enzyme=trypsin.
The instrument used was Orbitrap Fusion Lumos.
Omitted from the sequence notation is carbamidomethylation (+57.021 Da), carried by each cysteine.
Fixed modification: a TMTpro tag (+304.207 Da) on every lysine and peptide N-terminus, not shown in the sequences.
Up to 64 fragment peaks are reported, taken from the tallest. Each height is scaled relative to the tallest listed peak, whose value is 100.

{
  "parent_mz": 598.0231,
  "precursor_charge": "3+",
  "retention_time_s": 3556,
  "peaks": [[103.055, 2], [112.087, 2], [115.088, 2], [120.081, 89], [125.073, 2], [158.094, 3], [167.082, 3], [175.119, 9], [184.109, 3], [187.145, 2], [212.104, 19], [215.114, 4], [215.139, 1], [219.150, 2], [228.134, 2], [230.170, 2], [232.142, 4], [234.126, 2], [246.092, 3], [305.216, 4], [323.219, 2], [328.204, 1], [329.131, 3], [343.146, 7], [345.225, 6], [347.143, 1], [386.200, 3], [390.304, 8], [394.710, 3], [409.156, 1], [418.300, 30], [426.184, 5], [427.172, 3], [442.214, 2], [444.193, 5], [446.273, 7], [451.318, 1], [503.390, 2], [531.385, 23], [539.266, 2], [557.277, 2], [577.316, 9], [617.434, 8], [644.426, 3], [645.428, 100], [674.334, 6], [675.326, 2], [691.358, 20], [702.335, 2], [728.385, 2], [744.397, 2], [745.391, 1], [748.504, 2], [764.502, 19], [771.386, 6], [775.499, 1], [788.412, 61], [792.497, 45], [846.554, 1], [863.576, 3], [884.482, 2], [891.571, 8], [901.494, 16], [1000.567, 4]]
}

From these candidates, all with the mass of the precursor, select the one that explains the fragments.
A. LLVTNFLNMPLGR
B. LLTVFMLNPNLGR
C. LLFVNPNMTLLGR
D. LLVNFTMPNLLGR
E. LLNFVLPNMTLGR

E. Counting the matched b and y ions gives 5 for A, 5 for B, 7 for C, 7 for D and 15 for E.

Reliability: near certain, 99%
Explained peaks: {"y1": 175.12, "y2": 232.14, "y3": 345.23, "y4": 446.27, "y5": 577.32, "y6": 691.36, "y7": 788.41, "y7^2": 394.71, "y8": 901.49, "y9": 1000.57, "b1": 418.30, "b2": 531.39, "b3": 645.43, "b4": 792.50, "b5": 891.57, "y1-NH3": 158.09, "y2-NH3": 215.11, "y6-NH3": 674.33, "y7-NH3": 771.39, "y7-NH3^2": 386.20, "a1": 390.30, "a2": 503.39, "a3": 617.43, "a4": 764.50, "a5": 863.58, "int(PN-CO)": 184.11, "int(TL-CO)": 187.15, "int(PN)": 212.10, "int(TL)": 215.14, "int(LN)": 228.13, "int(NM)": 246.09, "int(PNM)": 343.15, "int(PNMT)": 444.19, "int(PNMTL)": 557.28, "imm. R-NH3": 112.09, "imm. F": 120.08, "tag ion": 305.22}